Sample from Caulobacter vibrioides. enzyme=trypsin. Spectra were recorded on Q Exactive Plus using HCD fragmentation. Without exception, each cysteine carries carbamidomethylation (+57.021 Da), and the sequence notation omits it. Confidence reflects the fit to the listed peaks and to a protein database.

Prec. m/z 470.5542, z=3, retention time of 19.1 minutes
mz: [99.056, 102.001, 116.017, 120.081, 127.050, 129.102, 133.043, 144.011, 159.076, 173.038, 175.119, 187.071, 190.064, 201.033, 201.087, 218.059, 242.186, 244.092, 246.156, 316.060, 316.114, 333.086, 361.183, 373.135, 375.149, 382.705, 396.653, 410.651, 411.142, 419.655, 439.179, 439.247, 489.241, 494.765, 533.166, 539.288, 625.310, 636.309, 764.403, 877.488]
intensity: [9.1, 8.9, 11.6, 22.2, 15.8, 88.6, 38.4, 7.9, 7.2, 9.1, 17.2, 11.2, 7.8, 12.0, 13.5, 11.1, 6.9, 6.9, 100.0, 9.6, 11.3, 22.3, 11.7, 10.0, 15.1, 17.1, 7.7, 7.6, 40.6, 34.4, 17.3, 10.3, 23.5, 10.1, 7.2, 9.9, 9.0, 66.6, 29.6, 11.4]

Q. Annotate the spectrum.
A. y1 = 175.119 | y2 = 246.156 | y3 = 361.183 | y4 = 489.241 | y5 = 636.309 | y6 = 764.403 | y6²⁺ = 382.705 | y7 = 877.488 | y7²⁺ = 439.247 | y9²⁺ = 539.288 | y11²⁺ = 625.310 | b2 = 218.059 | b3 = 333.086 | b5 = 533.166 | y8-H2O²⁺ = 494.765 | a1 = 133.043 | a2 = 190.064 | internal DA-CO = 159.076 | internal DA = 187.071 | internal AE = 201.087 | internal IK = 242.186 | internal QD = 244.092 | internal DAE = 316.114 | internal GDAE = 373.135 | F immonium = 120.081

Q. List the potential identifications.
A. CGDAEIKFQDAR 99%

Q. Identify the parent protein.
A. Lysozyme inhibitor LprI-like N-terminal domain-containing protein (CCNA_03089, A0A0H3CBD6), residues 52 to 63.

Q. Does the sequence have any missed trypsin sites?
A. No cut occurred after K7, so the count is 1.

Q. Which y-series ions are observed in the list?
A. y1, y2, y3, y4, y5, y6, y7, y9 and y11.